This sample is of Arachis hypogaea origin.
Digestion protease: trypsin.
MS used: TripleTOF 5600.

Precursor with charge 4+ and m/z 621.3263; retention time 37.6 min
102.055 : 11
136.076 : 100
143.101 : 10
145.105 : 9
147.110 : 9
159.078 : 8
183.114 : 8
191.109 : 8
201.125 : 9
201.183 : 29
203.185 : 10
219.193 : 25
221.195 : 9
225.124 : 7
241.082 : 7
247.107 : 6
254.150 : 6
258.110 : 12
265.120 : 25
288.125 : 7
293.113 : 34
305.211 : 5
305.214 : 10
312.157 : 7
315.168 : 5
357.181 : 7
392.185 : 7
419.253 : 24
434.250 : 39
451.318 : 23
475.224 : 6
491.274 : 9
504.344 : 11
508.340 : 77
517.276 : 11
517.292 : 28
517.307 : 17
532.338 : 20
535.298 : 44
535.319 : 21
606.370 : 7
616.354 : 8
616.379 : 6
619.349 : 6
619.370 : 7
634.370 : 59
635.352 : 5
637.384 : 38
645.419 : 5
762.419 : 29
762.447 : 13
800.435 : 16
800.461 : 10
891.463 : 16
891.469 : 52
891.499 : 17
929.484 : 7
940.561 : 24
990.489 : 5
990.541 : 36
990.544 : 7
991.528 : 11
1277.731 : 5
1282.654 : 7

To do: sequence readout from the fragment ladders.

The precursor at m/z 621.3263 with charge 4+ has a neutral mass of 2481.276 Da.

y fragments, read from the C-terminus, starting with one water and one proton (19.018):
y1 451.318: +432.300 = K(+304.21)
y2 508.340: +57.022 = G
y3 637.384: +129.044 = E
y4 800.435: +163.051 = Y
y5 929.484: +129.049 = E
From the final y ion to the full peptide (MH+): 1552.80 = unidentified residues

Starting from a proton (1.007), the b series reads from the N-terminus:
b1 434.250: +433.243 = E with the terminal +304.21
b2 535.298: +101.048 = T
b3 634.370: +99.072 = V
b4 762.419: +128.049 = Q
b5 891.469: +129.050 = E
b6 990.541: +99.072 = V
b8 1282.654: +292.113 = a mass that would fit E + Y

b 1282.654 plus y 929.484 differs from the neutral mass plus two protons by 271.15 = unidentified residues

That gives [iTRAQ8plex]-ETVQEV{292.113}{271.15}EYEGK[iTRAQ8plex]; these steps do not settle the rest.

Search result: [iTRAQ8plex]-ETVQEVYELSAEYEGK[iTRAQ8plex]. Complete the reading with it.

292.113: YE, 292.106 by calculation
271.15: LSA, 271.153 by calculation
The peptide's calculated mass is 2481.274 Da.

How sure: 99%
Annotation: {"imm(E)": 102.055, "imm(Y)": 136.076, "internal SA": 159.078, "internal YE-CO": 265.120, "internal YE": 293.113, "intact tag": 305.211, "b1": 434.250, "y1": 451.318, "y2": 508.340, "b2-H2O": 517.292, "b2": 535.298, "a3": 606.370, "b3-H2O": 616.354, "y3-H2O": 619.370, "b3": 634.370, "y3": 637.384, "b4": 762.419, "y4": 800.435, "b5": 891.469, "y5": 929.484, "b6": 990.541, "b8": 1282.654}